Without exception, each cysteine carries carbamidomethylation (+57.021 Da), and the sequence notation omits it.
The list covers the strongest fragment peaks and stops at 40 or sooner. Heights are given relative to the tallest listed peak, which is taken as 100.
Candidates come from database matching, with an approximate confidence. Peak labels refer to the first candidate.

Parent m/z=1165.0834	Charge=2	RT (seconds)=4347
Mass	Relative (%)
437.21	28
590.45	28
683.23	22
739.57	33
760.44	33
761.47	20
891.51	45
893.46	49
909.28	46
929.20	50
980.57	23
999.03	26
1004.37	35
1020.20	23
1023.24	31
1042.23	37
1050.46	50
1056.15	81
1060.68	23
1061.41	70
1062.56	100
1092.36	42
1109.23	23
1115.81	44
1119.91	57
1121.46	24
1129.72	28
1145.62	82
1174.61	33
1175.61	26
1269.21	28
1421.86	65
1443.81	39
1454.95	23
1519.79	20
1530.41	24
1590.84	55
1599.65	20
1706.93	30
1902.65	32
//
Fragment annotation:
mz,ion
760.44,y7
761.47,y7 iso1
909.28,b8
1004.37,y9
1056.15,b9
1061.41,y10
1174.61,y11
1175.61,y11 iso1
1519.79,y14
1590.84,y15
Rank 1: EIEDHDAVFVLGEDLTQTAAR - highly likely
Molecular formula: C100H157N27O37
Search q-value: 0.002
Measured neutral mass: 2328.152 Da
Stretches of unproven order: E1-D6, E13-D14, L15-R21

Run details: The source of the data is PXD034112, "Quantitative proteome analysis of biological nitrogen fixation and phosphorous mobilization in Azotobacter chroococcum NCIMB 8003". The digestion used trypsin. The mass spectrometer used was Orbitrap Fusion, with CID as the fragmentation method. Expect fragment mass errors of up to 0.5 m/z.